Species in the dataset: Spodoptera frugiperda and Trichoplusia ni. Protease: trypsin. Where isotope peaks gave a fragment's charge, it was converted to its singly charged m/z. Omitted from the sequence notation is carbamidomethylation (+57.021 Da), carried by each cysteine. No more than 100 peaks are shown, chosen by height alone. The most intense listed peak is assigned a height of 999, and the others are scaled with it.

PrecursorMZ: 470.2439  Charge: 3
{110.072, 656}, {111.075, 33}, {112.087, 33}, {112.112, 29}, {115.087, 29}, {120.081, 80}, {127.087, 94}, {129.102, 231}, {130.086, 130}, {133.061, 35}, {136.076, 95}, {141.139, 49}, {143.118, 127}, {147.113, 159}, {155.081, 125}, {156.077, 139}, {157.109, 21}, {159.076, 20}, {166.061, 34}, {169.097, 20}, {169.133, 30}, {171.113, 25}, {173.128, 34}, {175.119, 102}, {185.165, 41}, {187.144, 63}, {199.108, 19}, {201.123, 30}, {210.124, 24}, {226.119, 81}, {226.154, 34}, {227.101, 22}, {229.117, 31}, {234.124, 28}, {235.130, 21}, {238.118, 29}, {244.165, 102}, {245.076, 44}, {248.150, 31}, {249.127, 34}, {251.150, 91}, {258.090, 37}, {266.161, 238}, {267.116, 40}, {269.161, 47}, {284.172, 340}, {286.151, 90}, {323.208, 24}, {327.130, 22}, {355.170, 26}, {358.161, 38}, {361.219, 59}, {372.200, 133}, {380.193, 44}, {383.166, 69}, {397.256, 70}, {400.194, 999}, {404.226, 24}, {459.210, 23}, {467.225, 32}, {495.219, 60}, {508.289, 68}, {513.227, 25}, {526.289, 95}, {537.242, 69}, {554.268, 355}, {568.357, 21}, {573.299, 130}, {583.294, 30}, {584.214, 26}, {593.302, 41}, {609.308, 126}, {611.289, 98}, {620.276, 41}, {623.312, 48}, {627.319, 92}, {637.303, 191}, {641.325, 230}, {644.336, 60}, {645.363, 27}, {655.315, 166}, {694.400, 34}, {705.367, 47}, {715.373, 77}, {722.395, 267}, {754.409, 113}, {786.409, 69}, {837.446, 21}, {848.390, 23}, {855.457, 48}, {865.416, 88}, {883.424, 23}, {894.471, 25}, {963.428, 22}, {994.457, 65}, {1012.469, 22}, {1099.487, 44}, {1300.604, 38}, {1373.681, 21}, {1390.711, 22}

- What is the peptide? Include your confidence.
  {"RENPGTLDEIHK": 0.99}

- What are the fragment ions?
  110.072: immonium H, 111.075: immonium H M+1, 112.087: immonium R-NH3, 127.087: int PG-CO, 129.102: y1-H2O, 130.086: y1-NH3, 147.113: y1, 155.081: int PG, 159.076: int GT, 201.123: int LD-CO, 229.117: int LD, 245.076: int DE, 249.127: b4^2+, 251.150: int IH, 266.161: y2-H2O, 284.172: y2, 286.151: b2, 358.161: int LDE, 372.200: a3, 380.193: int EIH, 383.166: b3-NH3, 397.256: y3, 400.194: b3, 459.210: int TLDE, 495.219: int DEIH, 508.289: y4-H2O, 537.242: b5-NH3, 554.268: b5, 623.312: y5-H2O, 627.319: a6, 637.303: b6-H2O, 641.325: y5, 655.315: b6, 754.409: y6, 837.446: y7-H2O, 855.457: y7, 865.416: b8-H2O, 883.424: b8, 894.471: y8-H2O, 994.457: b9-H2O, 1012.469: b9

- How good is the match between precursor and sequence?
  The deviation from the calculated m/z of 470.2442 is -0.5 ppm.

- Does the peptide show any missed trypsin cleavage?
  Missed after R1; count 1.

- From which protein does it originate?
  Mitochondrial import receptor subunit TOM40 homolog 1 (LOC118280699, A0A2H1WBQ1, Spodoptera frugiperda), residues 29 to 40; the same sequence is also encoded elsewhere (other genes: 1).

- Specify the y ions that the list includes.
  y1, y2, y3, y5, y6 and y7.